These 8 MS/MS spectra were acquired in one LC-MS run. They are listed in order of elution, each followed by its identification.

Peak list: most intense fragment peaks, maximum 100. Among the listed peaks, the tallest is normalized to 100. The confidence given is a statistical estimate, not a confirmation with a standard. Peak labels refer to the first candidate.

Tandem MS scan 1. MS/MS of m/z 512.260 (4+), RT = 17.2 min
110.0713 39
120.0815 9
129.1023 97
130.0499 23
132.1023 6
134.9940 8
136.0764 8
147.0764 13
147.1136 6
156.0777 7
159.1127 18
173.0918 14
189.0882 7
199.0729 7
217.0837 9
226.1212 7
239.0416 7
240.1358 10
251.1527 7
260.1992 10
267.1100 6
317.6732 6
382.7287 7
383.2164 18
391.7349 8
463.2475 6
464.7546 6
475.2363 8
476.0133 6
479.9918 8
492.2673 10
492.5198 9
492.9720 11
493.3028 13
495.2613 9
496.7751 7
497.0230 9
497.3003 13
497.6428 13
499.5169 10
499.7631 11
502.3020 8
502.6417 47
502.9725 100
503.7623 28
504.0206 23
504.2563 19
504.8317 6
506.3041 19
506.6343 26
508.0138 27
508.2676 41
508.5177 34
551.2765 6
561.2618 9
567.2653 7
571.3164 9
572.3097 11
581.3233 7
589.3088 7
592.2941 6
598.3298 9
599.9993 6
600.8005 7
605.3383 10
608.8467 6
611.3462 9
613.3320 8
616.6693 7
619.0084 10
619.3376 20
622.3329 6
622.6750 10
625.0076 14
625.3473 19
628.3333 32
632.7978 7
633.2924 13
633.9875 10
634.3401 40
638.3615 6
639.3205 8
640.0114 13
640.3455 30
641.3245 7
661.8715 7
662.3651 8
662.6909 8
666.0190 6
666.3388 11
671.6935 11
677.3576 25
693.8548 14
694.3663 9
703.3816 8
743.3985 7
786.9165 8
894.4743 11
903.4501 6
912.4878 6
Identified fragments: 132.1023 is y1 +L; 260.1992 is y2 +K; 391.7349 is y6++; 572.3097 is y9++ +VM[+15.9949]D; 693.8548 is y11++ +DK; 743.3985 is y12++ +V; 786.9165 is y13++ +S; 173.0918 is b3++ +KES; 561.2618 is b5 +ES; 903.4501 is b8 +VDK; 632.7978 is b11++ +VM[+15.9949]D; 382.7287 is y6-H2O++; 383.2164 is y6-NH3++; 240.1358 is b2-H2O; 508.0138 is precursor-NH3++++; 110.0713 is H immonium; 508.2676 is precursor-NH3++++ isotope; 508.5177 is precursor-NH3++++ 2nd isotope
ID: KESESVDKVM[+15.9949]DQKEHKL
Posterior probability: 0.90
Next best: -
Mods: oxidation on M10
Source protein: Heterogeneous nuclear ribonucleoprotein D0 (HNRNPD, Q14103)
Order not shown by the fragments: K1-S3, D7-K8, V9-D11, Q12-H15

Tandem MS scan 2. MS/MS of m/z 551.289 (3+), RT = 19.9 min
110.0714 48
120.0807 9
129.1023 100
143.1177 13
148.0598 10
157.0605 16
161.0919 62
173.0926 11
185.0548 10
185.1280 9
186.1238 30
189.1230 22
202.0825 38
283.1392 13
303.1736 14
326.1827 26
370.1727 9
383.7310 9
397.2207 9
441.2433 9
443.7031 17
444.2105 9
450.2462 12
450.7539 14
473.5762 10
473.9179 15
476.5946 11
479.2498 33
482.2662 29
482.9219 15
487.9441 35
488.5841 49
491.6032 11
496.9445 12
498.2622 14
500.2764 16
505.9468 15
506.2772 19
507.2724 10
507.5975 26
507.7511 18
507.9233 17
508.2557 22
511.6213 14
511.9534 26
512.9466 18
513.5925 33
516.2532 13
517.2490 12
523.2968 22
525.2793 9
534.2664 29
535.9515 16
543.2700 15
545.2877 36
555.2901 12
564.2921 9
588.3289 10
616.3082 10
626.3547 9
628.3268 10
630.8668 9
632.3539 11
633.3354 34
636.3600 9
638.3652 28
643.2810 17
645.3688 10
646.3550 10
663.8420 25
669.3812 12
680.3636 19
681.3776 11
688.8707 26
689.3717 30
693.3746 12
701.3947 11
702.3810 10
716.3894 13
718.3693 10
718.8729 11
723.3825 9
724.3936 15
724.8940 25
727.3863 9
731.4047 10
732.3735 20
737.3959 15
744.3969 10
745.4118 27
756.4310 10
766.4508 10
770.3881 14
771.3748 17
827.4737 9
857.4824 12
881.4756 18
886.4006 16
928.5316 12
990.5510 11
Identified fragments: 189.1230 is y2 +GI; 326.1827 is y3 +H; 397.2207 is y4 +A; 525.2793 is y5 +Q; 638.3652 is y6 +L; 766.4508 is y7 +K; 383.7310 is y7++; 881.4756 is y8 +D; 441.2433 is y8++; 626.3547 is y12++; 512.9466 is y14+++ +RE; 643.2810 is b6; 771.3748 is b7 +K; 886.4006 is b8 +D; 443.7031 is b8++; 507.7511 is b9++ +K; 564.2921 is b10++ +L; 628.3268 is b11++ +Q; 663.8420 is b12++ +A; 732.3735 is b13++ +H; 508.2557 is y5-NH3; 555.2901 is b10-H2O++; 545.2877 is precursor-H2O+++; 450.2462 is int LQAH; 110.0714 is H immonium
ID: DREQGGKDKLQAHGI
Posterior probability: 0.99
Next best: -
Mods: none
Source protein: Uridine 5'-monophosphate synthase (UMPS, P11172)
Order not shown by the fragments: R2-E3, Q4-G6, G14-I15

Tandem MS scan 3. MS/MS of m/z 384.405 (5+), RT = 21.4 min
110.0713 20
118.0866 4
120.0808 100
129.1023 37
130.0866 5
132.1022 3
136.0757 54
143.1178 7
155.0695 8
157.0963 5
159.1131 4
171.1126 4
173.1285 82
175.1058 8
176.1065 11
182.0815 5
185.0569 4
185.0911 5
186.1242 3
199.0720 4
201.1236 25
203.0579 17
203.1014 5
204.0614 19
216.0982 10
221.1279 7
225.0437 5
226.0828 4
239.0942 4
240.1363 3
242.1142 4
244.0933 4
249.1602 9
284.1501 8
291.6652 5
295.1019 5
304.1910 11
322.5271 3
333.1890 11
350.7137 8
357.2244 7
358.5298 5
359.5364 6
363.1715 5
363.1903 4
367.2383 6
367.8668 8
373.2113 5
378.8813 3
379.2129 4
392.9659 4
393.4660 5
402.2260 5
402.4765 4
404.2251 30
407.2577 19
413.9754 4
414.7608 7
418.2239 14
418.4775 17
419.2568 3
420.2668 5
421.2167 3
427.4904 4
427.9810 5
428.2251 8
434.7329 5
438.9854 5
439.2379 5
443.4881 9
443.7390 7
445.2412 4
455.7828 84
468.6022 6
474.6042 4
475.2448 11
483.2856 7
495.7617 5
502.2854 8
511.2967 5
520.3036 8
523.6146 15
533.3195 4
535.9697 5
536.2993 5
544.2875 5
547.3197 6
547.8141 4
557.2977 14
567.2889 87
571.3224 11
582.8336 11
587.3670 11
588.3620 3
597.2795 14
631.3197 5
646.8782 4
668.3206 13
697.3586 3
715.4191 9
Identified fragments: 118.0866 is y1 +V; 587.3670 is y6; 715.4191 is y7 +Q; 414.7608 is y8++ +L; 483.2856 is y9++ +H; 322.5271 is y9+++; 547.3197 is y11++ +GA; 582.8336 is y12++ +A; 646.8782 is y13++ +K; 474.6042 is y14+++ +E; 523.6146 is y15+++ +M[+15.9949]; 557.2977 is y16+++ +T; 221.1279 is a2; 110.0713 is H immonium; 120.0808 is F immonium
ID: FTTM[+15.9949]EKAGAHLQGGAKRV
Posterior probability: 0.99
Next best: -
Mods: oxidation on M4
Source protein: Glyceraldehyde-3-phosphate dehydrogenase (GAPDH, P04406)
Order not shown by the fragments: F1-T2, G8-A9, G13-R17

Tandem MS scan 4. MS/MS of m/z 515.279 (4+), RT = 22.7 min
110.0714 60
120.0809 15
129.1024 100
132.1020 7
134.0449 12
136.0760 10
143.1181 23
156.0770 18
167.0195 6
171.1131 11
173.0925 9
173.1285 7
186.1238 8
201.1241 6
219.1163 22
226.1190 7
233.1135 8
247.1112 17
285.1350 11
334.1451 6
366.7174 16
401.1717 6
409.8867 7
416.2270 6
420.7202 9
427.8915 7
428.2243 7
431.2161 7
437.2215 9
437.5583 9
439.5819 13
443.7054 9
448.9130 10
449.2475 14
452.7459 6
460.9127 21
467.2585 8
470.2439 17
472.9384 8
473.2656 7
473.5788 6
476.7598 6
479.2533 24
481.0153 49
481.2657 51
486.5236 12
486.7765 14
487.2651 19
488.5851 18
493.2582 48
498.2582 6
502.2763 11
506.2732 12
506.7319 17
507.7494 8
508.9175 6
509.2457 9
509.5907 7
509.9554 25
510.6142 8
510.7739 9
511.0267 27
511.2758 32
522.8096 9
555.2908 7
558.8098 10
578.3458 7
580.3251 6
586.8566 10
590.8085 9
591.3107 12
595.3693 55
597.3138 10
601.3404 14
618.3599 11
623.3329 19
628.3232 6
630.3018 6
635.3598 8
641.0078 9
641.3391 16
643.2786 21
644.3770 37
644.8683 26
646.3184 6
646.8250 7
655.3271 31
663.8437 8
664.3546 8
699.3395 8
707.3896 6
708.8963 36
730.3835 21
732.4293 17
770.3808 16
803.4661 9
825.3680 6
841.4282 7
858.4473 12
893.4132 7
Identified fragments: 156.0770 is y1 +H; 595.3693 is y5; 732.4293 is y6 +H; 366.7174 is y6++; 803.4661 is y7 +A; 522.8096 is y9++ +LQ; 586.8566 is y10++ +K; 486.5236 is y17++++; 643.2786 is b6; 443.7054 is b8++ +KD; 507.7494 is b9++ +K; 628.3232 is b11++ +LQ; 663.8437 is b12++ +A; 488.5851 is b13+++ +H; 597.3138 is b16+++ +GIR; 578.3458 is y5-NH3; 635.3598 is y11-H2O++; 555.2908 is b10-H2O++; 655.3271 is b12-NH3++; 510.7739 is precursor-H2O++++; 511.0267 is precursor-NH3++++; 110.0714 is H immonium; 486.7765 is y17++++ isotope; 511.2758 is precursor-NH3++++ isotope
ID: DREQGGKDKLQAHGIRLH
Posterior probability: 0.99
Next best: -
Mods: none
Source protein: Uridine 5'-monophosphate synthase (UMPS, P11172)
Order not shown by the fragments: R2-G6, K7-D8, L10-Q11, G14-R16

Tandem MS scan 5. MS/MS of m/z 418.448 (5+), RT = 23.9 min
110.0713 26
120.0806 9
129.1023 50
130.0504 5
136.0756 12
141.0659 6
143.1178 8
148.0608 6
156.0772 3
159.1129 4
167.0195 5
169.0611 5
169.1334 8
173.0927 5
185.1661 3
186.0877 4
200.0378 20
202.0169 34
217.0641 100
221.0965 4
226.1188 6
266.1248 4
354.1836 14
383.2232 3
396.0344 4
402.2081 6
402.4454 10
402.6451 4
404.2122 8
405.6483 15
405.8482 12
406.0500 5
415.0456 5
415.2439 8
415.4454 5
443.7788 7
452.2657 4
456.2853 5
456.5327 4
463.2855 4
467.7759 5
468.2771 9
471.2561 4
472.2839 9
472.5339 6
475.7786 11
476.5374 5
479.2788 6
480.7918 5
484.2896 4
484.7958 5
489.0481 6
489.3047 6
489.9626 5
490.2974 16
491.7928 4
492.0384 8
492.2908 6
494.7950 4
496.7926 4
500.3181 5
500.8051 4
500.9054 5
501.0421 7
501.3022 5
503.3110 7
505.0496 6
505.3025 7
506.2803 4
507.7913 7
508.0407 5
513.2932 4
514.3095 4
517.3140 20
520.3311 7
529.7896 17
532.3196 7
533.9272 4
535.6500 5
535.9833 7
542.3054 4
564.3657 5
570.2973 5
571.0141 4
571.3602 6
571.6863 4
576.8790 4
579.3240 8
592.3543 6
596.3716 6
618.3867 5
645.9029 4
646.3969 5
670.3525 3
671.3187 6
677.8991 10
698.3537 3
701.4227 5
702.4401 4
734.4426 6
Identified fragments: 490.2974 is y4; 618.3867 is y5 +K; 383.2232 is y6++ +M[+15.9949]; 475.7786 is y8++ +GK; 532.3196 is y9++ +L; 596.3716 is y10++ +K; 677.8991 is y11++ +Y; 452.2657 is y11+++; 489.9626 is y12+++ +L; 535.6500 is y13+++ +H; 592.3543 is y15+++ +AV; 186.0877 is b2 +AN; 484.2896 is b5 +KAV; 734.4426 is b7 +HL; 513.2932 is b9++ +YK; 472.2839 is y4-H2O; 443.7788 is y8-CH4SO++; 500.3181 is y9-CH4SO++; 564.3657 is y10-CH4SO++; 645.9029 is y11-CH4SO++; 169.0611 is b2-NH3; 405.6483 is precursor-CH4SO^5; 415.0456 is precursor-NH3^5; 110.0713 is H immonium; 136.0756 is Y immonium; 405.8482 is precursor-CH4SO^5 isotope; 406.0500 is precursor-CH4SO^5 2nd isotope; 415.2439 is precursor-NH3^5 isotope; 415.4454 is precursor-NH3^5 2nd isotope; 535.9833 is y13+++ isotope
ID: ANKAVHLYKLGKM[+15.9949]KTRTL
Posterior probability: 0.99
Next best: -
Mods: oxidation on M13
Source protein: EKC/KEOPS complex subunit TPRKB (TPRKB, Q9Y3C4)
Order not shown by the fragments: A1-N2, A4-V5, G11-K12, T15-L18

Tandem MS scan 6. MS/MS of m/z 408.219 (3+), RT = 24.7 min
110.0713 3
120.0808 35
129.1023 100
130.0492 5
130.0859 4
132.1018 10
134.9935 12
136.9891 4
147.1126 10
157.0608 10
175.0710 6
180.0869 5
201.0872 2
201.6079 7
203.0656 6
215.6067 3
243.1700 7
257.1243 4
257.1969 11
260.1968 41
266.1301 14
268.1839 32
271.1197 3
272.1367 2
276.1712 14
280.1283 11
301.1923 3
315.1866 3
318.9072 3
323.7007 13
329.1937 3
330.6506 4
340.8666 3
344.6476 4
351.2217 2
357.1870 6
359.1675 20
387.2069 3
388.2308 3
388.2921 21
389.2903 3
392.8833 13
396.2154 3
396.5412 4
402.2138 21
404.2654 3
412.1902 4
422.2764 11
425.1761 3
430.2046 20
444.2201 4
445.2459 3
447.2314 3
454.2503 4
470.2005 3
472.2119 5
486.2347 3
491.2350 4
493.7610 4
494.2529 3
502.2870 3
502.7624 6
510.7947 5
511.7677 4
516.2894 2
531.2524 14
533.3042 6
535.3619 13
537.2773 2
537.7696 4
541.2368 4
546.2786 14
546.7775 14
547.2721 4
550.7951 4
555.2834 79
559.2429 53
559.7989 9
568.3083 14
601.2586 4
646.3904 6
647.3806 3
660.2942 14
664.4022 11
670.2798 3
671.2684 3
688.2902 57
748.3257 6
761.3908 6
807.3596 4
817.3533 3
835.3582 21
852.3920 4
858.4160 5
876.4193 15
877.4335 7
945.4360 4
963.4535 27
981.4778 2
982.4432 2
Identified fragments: 132.1018 is y1 +L; 260.1968 is y2 +K; 388.2921 is y3 +K; 535.3619 is y4 +F; 268.1839 is y4++; 664.4022 is y5 +E; 510.7947 is y8++ +RAE; 340.8666 is y8+++; 568.3083 is y9++ +D; 203.0656 is b2 +SD; 359.1675 is b3 +R; 180.0869 is b3++; 430.2046 is b4 +A; 215.6067 is b4++; 559.2429 is b5 +E; 280.1283 is b5++; 688.2902 is b6 +E; 344.6476 is b6++; 835.3582 is b7 +F; 963.4535 is b8 +K; 546.2786 is b9++ +K; 243.1700 is y2-NH3; 646.3904 is y5-H2O; 647.3806 is y5-NH3; 323.7007 is y5-H2O++; 502.2870 is y8-NH3++; 559.7989 is y9-NH3++; 412.1902 is b4-H2O; 541.2368 is b5-H2O; 271.1197 is b5-H2O++; 670.2798 is b6-H2O; 671.2684 is b6-NH3; 817.3533 is b7-H2O; 945.4360 is b8-H2O; 537.2773 is b9-H2O++; 537.7696 is b9-NH3++; 175.0710 is a2; 531.2524 is a5; 660.2942 is a6; 807.3596 is a7; 402.2138 is precursor-H2O+++; 201.0872 is int AE; 257.1969 is int KK; 272.1367 is int DR; 276.1712 is int FK; 357.1870 is int RAE; 404.2654 is int FKK; 472.2119 is int DRAE; 486.2347 is int RAEE; 533.3042 is int EFKK; 120.0808 is F immonium; 546.7775 is b9++ isotope
ID: SDRAEEFKKL
Posterior probability: 0.99
Next best: -
Mods: none
Source protein: Peroxiredoxin-1 (PRDX1, Q06830)
Order not shown by the fragments: none

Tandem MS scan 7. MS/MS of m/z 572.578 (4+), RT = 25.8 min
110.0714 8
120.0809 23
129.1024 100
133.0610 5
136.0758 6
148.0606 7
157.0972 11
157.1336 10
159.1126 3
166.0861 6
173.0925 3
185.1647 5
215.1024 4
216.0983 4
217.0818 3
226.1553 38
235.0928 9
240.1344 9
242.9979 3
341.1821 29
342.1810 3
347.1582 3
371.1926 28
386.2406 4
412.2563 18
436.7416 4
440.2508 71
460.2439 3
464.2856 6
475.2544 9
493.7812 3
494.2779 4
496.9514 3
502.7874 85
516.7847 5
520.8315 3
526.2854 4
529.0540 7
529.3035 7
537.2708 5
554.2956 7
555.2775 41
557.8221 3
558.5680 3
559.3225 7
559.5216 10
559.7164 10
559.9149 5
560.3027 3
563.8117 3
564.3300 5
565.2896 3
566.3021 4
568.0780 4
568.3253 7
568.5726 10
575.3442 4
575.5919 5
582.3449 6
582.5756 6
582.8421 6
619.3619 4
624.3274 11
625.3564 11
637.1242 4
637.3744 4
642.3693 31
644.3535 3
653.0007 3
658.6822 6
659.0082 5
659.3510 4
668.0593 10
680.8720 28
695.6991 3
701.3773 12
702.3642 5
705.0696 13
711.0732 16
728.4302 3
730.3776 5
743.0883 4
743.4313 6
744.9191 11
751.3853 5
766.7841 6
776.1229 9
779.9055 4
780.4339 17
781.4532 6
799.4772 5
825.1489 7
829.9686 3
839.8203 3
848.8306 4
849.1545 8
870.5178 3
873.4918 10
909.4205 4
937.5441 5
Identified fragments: 502.7874 is y8++; 560.3027 is y9++ +D; 624.3274 is y10++ +Q; 680.8720 is y11++ +L; 744.9191 is y12++ +K; 496.9514 is y12+++; 780.4339 is y13++ +A; 829.9686 is y14++ +V; 873.4918 is y15++ +S; 937.5441 is y16++ +K; 625.3564 is y16+++; 668.0593 is y17+++ +K; 711.0732 is y18+++ +E; 157.0972 is b2 +GV; 728.4302 is b7; 799.4772 is b8 +A; 464.2856 is b9++ +K; 520.8315 is b10++ +L; 642.3693 is b12++ +QD; 493.7812 is y8-H2O++; 494.2779 is y8-NH3++; 781.4532 is b8-H2O; 129.1024 is a2; 568.0780 is precursor-H2O++++; 568.3253 is precursor-NH3++++; 386.2406 is int EKK; 568.5726 is precursor-NH3++++ isotope
ID: GVEKKSVAKLQDERTVRKIC
Posterior probability: 0.99
Next best: -
Mods: none
Order not shown by the fragments: G1-V2, E13-C20

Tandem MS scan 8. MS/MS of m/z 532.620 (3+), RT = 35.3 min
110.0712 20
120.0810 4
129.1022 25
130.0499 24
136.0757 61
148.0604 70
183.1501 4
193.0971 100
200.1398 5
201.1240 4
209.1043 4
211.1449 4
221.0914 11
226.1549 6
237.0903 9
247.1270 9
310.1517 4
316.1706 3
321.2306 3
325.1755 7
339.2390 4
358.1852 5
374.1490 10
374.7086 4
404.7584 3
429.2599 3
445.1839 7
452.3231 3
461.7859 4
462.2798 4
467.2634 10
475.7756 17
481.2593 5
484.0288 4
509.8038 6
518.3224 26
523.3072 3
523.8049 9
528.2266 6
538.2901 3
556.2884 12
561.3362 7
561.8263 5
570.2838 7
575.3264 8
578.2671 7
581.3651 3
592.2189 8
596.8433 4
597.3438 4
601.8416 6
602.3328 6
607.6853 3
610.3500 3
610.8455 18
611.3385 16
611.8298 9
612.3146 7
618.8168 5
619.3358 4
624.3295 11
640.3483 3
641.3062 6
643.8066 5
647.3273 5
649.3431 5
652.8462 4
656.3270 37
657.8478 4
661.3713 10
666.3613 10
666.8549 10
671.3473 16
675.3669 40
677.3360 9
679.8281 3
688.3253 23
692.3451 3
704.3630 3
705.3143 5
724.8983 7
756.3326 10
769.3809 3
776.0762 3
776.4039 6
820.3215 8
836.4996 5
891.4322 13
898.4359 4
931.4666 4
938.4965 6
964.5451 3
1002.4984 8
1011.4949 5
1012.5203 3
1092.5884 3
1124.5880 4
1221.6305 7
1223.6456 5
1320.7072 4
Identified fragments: 148.0604 is y1 +E; 247.1270 is y2 +V; 226.1549 is b2 +KP; 339.2390 is b3 +L; 452.3231 is b4 +L; 581.3651 is b5 +E; 575.3264 is b10++; 610.8455 is b11++ +A; 675.3669 is b12++ +E; 724.8983 is b13++ +V; 130.0499 is y1-H2O; 677.3360 is y12-NH3++; 321.2306 is b3-H2O; 601.8416 is b11-H2O++; 602.3328 is b11-NH3++; 666.3613 is b12-H2O++; 666.8549 is b12-NH3++; 110.0712 is H immonium
ID: KPLLEKSHCIAEVE
Posterior probability: 0.99
Next best: -
Mods: none
Order not shown by the fragments: K1-P2, K6-I10

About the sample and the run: Organisms in this study: Escherichia coli and Homo sapiens. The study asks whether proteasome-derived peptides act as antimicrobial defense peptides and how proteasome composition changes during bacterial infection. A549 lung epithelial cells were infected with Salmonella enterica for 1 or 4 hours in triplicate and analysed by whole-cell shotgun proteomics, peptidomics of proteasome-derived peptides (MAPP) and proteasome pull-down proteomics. The sample: strain: A549; material: cells. The peptides went into the measurement without being digested by a protease. Acquired on Orbitrap Exploris 480 with HCD.